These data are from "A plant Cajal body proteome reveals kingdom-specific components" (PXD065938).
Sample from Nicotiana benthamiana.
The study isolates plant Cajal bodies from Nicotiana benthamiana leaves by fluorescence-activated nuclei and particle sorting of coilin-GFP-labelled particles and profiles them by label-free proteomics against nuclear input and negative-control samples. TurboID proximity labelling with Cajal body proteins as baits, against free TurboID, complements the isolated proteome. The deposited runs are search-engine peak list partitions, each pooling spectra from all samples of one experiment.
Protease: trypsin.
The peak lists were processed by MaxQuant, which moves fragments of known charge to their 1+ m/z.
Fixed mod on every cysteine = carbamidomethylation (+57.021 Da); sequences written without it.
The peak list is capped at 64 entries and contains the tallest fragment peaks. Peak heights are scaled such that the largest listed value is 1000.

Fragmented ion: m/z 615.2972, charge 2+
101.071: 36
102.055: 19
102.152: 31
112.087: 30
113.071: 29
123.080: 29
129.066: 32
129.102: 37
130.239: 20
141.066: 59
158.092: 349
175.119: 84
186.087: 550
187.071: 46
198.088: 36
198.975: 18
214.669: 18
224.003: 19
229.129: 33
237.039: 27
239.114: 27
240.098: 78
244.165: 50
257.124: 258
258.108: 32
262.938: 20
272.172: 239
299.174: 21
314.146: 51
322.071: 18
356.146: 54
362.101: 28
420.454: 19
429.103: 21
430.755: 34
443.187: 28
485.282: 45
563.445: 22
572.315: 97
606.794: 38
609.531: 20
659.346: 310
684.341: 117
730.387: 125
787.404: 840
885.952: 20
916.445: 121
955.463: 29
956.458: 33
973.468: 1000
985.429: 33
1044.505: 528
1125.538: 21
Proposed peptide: NAAGEGASSNVPR (confident)
Chemical formula: C48H80N18O20 | Calculated monoisotopic mass: 1228.5796 Da | Matched intensity: 85% | Cleavages seen: 10 of 12 | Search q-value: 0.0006 | Neutral mass: 1228.580 Da | Order taken from the database: N1-A2, N10-V11
Ion assignments: y1 = 175.12 | y2 = 272.17 | y4 = 485.28 | y5 = 572.32 | y6 = 659.35 | y7 = 730.39 | y8 = 787.40 | y9 = 916.45 | y10 = 973.47 | y11 = 1044.51 | b2 = 186.09 | b3 = 257.12 | b4 = 314.15 | b5 = 443.19 | y10-18 = 955.46 | b3-18 = 239.11 | b3-17 = 240.10 | a2 = 158.09 | a3 = 229.13 | internal AG-28 = 101.07 | internal AG = 129.07 | internal GE = 187.07 | internal AGE = 258.11 | imm(E) = 102.06 | imm(R-17) = 112.09